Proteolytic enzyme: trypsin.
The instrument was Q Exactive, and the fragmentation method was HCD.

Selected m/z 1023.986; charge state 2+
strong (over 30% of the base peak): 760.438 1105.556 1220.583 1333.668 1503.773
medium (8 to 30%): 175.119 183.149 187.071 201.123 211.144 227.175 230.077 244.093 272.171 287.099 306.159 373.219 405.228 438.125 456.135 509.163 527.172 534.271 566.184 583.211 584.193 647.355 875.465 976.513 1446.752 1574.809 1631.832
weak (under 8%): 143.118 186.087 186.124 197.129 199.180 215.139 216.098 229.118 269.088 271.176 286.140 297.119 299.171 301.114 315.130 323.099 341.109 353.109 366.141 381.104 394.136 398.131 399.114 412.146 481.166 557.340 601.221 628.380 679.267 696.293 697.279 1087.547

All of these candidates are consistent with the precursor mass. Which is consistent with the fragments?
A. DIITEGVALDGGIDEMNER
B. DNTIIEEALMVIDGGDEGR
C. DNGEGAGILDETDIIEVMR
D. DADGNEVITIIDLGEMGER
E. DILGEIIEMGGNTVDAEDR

Option C, DNGEGAGILDETDIIEVMR.

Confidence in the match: confident
Ion assignments: y1 (175.12), int(GAG) (186.09), int(GE) (187.07), int(IL-CO) (199.18), int(LD-CO) (201.12), int(IL) (227.18), int(LD) (229.12), b2 (230.08), int(GEG) (244.09), b3-H2O (269.09), b3 (287.10), int(GAGI) (299.17), int(NGE) (301.11), y2 (306.16), int(GEGA) (315.13), b4-H2O (398.13), b4-NH3 (399.11), y3 (405.23), b5-NH3 (456.14), b6-NH3 (527.17), y4 (534.27), b7-H2O (583.21), b7-NH3 (584.19), b7 (601.22), y5 (647.36), b8-H2O (696.29), b8-NH3 (697.28), y6 (760.44), y7 (875.47), y8 (976.51), y9-H2O (1087.55), y9 (1105.56), y10 (1220.58), y11 (1333.67), y12 (1446.75), y13 (1503.77), y14 (1574.81), y15 (1631.83)